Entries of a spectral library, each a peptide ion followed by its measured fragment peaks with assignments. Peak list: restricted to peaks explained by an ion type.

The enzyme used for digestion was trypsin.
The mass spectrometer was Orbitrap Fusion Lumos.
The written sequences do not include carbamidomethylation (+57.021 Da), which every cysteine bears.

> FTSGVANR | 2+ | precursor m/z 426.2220
112.087	2	imm(R-NH3)
120.081	85	imm(F)
161.092	2	internal-TS-CO
171.076	3	internal-TS-H2O
175.119	16	y1+
189.087	2	internal-TS
221.129	28	a2+
231.113	9	b2-H2O+
249.124	5	b2+
272.135	6	y2-NH3+
289.162	3	y2+
315.166	6	internal-SGVA
343.173	7	y3-NH3+
360.200	17	y3+
442.240	1	y4-NH3+
459.268	7	y4+
499.260	1	y5-NH3+
516.289	26	y5+
585.311	4	y6-H2O+
586.300	7	y6-NH3+
603.323	100	y6+
686.360	4	y7-H2O+
704.368	36	y7+
Conf.: secure, 99%

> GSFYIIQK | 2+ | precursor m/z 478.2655
101.071	5	imm(Q)
117.066	11	a2+
120.080	100	imm(F)
129.102	22	y1-H2O+
130.086	11	y1-NH3+
136.075	26	imm(Y)
145.061	10	b2+
147.112	20	y1+
199.180	8	internal-II-CO
227.175	4	internal-II
242.150	14	internal-IQ
249.159	16	internal-YI-CO
257.161	16	y2-H2O+
258.145	32	y2-NH3+
274.119	17	b3-H2O+
275.171	24	y2+
277.155	22	internal-YI
283.144	21	internal-FY-CO
292.130	4	b3+
311.139	20	internal-FY
355.233	4	internal-IIQ
371.231	2	y3-NH3+
388.256	33	y3+
390.238	3	internal-YII
424.223	10	internal-FYI
427.199	3	a4+
437.182	2	b4-H2O+
455.193	2	b4+
501.340	35	y4+
550.263	2	b5-H2O+
664.402	50	y5+
811.473	13	y6+
Conf.: secure, 99%

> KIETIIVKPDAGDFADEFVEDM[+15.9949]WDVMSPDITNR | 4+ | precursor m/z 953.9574
175.118	9	y1+
185.092	3	internal-SP
213.086	8	internal-PD
228.168	3	internal-VK
245.076	4	internal-DE
263.069	9	internal-DM[+15.9949]
272.135	3	y2-NH3+
277.118	3	internal-EF
289.161	3	y2+
300.118	4	internal-SPD
302.113	4	internal-WD
326.170	7	internal-PDI
334.121	3	internal-M[+15.9949]W
344.143	3	internal-VED
344.182	4	internal-IET
358.188	6	y6++
371.228	4	b3+
373.181	4	y3-NH3+
390.209	15	y3+
449.151	7	internal-DM[+15.9949]W
456.171	7	internal-PDAGD
457.267	4	internal-IETI
472.276	5	b4+
503.293	39	y4+
557.365	4	a5+
564.172	4	internal-DM[+15.9949]WD
567.352	5	b5-H2O+
585.359	17	b5+
603.242	3	internal-PDAGDF
618.318	11	y5+
690.888	6	b13++
698.443	15	b6+
715.372	62	y6+
779.503	4	b7-H2O+
785.375	5	y7-NH3+
797.510	29	b7+
802.404	88	y7+
916.409	6	y8-NH3+
925.607	11	b8+
933.446	100	y8+
1032.516	39	y9+
1130.521	7	y10-NH3+
1147.539	56	y10+
1333.620	17	y11+
1416.653	4	y12-CH4SO+
1598.871	5	b15+
1713.901	37	b16+
1842.950	51	b17+
1990.019	25	b18+
2089.070	9	b19+
Conf.: secure, 99%

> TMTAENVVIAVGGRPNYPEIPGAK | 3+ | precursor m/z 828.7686
173.092	7	internal-TA
185.165	5	internal-VI-CO
205.100	45	a2+
213.160	3	internal-VI
214.119	6	internal-NV
218.150	8	y2+
226.119	13	internal-PGA
233.096	31	b2+
244.093	8	internal-EN
275.172	11	y3+
284.197	3	internal-VIA
302.135	4	internal-TAE
313.188	5	internal-NVV
315.131	6	internal-AEN
334.144	8	b3+
343.162	6	internal-ENV
354.213	5	y4-H2O+
372.225	100	y4+
387.170	5	b4-H2O+
414.200	7	internal-AENV
416.179	6	internal-TAEN
485.308	9	y5+
631.246	13	b6-NH3+
711.403	8	y7+
729.328	3	b7-H2O+
747.342	4	b7+
1048.518	3	b20-NH3++
1085.564	6	y10+
1126.599	19	y22++
1243.627	5	b13+
1298.682	4	y12+
1355.709	37	y13+
1454.777	24	y14+
1525.811	56	y15+
1638.895	53	y16+
1737.971	35	y17+
1837.011	11	y18+
1951.074	8	y19+
2080.099	5	y20+
2151.146	6	y21+
Conf.: secure, 99%

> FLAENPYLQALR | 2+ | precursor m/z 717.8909
136.076	2	imm(Y)
157.133	2	internal-LA-CO
173.092	3	internal-AE-CO
175.119	10	y1+
185.128	3	internal-LA
201.087	5	internal-AE
212.104	1	internal-NP
226.082	1	internal-EN-H2O
233.128	4	internal-PY-CO
233.164	35	a2+
242.150	2	internal-LQ
244.092	3	internal-EN
261.124	4	internal-PY
261.160	23	b2+
271.176	2	y2-NH3+
288.203	2	y2+
313.187	2	internal-LQA
315.130	5	internal-AEN
332.197	7	b3+
342.215	1	y3-NH3+
359.240	5	y3+
374.207	3	internal-PYL
412.185	1	internal-AENP
428.215	1	internal-LAEN
461.239	2	b4+
470.271	2	y4-NH3+
487.298	9	y4+
502.266	2	internal-PYLQ
573.303	4	internal-PYLQA
600.381	10	y5+
686.389	1	internal-PYLQAL
763.446	13	y6+
843.467	5	y7-NH3+
860.496	100	y7+
957.513	4	y8-NH3+
974.537	43	y8+
1085.570	2	y9-H2O+
1086.552	3	y9-NH3+
1103.574	29	y9+
1157.593	2	y10-NH3+
1174.619	54	y10+
Conf.: secure, 99%

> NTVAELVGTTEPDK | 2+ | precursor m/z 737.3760
198.087	24	b2-H2O+
216.097	37	b2+
297.155	29	b3-H2O+
341.182	10	y3-H2O+
359.192	82	y3+
386.202	12	b4+
470.225	21	y4-H2O+
488.235	12	y4+
515.244	12	b5+
589.278	15	y5+
610.319	10	b6-H2O+
690.330	13	y6+
729.337	16	y7-H2O+
747.349	89	y7+
846.418	80	y8+
959.497	54	y9+
1088.542	47	y10+
1159.577	100	y11+
1258.647	33	y12+
Conf.: secure, 99%